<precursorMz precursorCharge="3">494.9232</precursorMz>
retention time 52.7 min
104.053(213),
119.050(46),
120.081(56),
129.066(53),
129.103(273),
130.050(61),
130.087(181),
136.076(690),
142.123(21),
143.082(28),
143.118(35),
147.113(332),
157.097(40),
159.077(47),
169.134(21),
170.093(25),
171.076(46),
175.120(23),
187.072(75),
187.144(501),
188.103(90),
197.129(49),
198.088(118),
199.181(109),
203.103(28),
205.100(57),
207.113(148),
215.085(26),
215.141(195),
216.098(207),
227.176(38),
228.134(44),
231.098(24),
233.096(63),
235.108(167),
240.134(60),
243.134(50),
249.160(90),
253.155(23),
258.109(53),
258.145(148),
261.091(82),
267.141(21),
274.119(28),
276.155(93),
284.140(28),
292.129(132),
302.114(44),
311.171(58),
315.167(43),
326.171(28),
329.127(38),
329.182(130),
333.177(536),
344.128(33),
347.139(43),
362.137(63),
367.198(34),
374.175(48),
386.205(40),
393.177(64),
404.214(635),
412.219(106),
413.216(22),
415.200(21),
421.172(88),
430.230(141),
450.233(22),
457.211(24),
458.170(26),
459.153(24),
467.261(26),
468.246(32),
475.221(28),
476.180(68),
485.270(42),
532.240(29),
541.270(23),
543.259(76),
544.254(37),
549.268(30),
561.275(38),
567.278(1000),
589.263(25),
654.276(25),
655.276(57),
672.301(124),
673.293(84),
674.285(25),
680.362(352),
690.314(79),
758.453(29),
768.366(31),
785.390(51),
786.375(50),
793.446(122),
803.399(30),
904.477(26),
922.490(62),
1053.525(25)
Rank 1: TLNTMELIYAGEK (very high, 99%)
Calculated mass: 1481.7436 Da
Error: +2.8 ppm
Cleavages seen: 11 of 12
Order not shown by the fragments: T1-L2
Labelled peaks: y5 567.278, Imm-Y 136.076, y4 404.214, y3 333.177, a2 187.144, y6 680.362, y1 147.113, y1-18 129.103, Imm-M 104.053, NT internal 216.098, b2 215.141, y1-17 130.087, YA internal 235.108, y2-18 258.145, YA-28 internal 207.113, b4 430.230, YAG internal 292.129, b3 329.182, b6-18 672.301, y7 793.446, NT-18 internal 198.088, LI-28 internal 199.181, b4-18 412.219, y2 276.155, NT-28 internal 188.103, YAGE internal 421.172, b6-17 673.293, ME internal 261.091, b6 690.314, b5-18 543.259, GE internal 187.072, NTME internal 476.180, TM internal 233.096, TME internal 362.137, y8 922.490, b3-18 311.171, TM-28 internal 205.100, AG internal 129.066, AGE internal 258.109, b7-18 785.390, EL internal 243.134, b7-17 786.375, b2-18 197.129, MEL internal 374.175, GE-28 internal 159.077, LN internal 228.134, y3-18 315.167, NTM internal 347.139, y4-18 386.205, LI internal 227.176, b5 561.275, NTM-18 internal 329.127, TME-18 internal 344.128, b7 803.399, y5-18 549.268, y5^2 284.140, TMEL internal 475.221, y8-18 904.477, TM-18 internal 215.085, y9 1053.525

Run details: Apparently 1 µg total protein injected on a Q Exactive with a 12 cm column at room temperature; acetic acid may have been used in extraction. The proteins were cleaved with trypsin. For these spectra the fragmentation method was HCD.